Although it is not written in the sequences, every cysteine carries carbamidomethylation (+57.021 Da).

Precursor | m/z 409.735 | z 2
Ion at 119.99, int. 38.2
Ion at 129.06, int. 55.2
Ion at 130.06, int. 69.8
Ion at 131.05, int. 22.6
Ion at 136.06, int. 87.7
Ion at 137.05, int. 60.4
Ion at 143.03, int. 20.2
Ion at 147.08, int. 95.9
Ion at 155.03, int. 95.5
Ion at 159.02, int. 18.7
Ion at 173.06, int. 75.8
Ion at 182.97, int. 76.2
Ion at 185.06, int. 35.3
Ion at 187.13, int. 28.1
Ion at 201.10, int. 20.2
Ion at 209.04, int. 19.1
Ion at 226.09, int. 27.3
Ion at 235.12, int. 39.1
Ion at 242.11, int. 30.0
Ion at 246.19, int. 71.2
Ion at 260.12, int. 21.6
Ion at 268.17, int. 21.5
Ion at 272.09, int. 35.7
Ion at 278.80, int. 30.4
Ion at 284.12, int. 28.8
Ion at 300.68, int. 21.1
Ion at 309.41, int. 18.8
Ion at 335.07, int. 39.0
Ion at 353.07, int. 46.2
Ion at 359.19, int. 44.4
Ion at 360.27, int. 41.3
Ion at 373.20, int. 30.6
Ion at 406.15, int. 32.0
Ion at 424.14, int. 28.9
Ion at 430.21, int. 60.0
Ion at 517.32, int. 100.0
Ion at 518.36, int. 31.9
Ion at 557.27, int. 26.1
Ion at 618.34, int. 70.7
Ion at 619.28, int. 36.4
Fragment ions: 147.08 is y1, 246.19 is y2, 359.19 is y3, 430.21 is y4, 517.32 is y5, 618.34 is y6, 201.10 is b2, 129.06 is y1-H2O, 300.68 is y6-H2O++, 284.12 is b3-H2O, 173.06 is a2, 518.36 is y5 iso1, 619.28 is y6 iso1
Possible sequences:
#1 EATSALVK [0.99]
Theoretical neutral mass: 817.4545 Da
Backbone bonds with an ion: 6 of 7

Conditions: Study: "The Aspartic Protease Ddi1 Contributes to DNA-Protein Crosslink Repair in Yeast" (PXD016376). The origin of the sample is Saccharomyces cerevisiae. The study asks whether the conserved aspartic protease Ddi1 helps repair DNA-protein crosslinks in budding yeast. Chromatin from yeast lacking WSS1 and DDI1, complemented with either wild-type DDI1 or the protease-dead ddi1-D220A and treated with hydroxyurea, was compared by SILAC proteomics. Chromatin pellets in 8 M urea, reduced/alkylated, Benzonase plus LysC then trypsin digestion, C18 desalting; 50 cm C18 nano-LC (nLC1000) on Orbitrap Fusion, HCD/EThcD fragmentation, ion-trap MS/MS, SILAC quantification. The sample: material: chromatin fraction. Digest: trypsin. The mass spectrometer used was Orbitrap Fusion, with HCD as the fragmentation method. Fragment masses are of low resolution, good to about 0.5 m/z.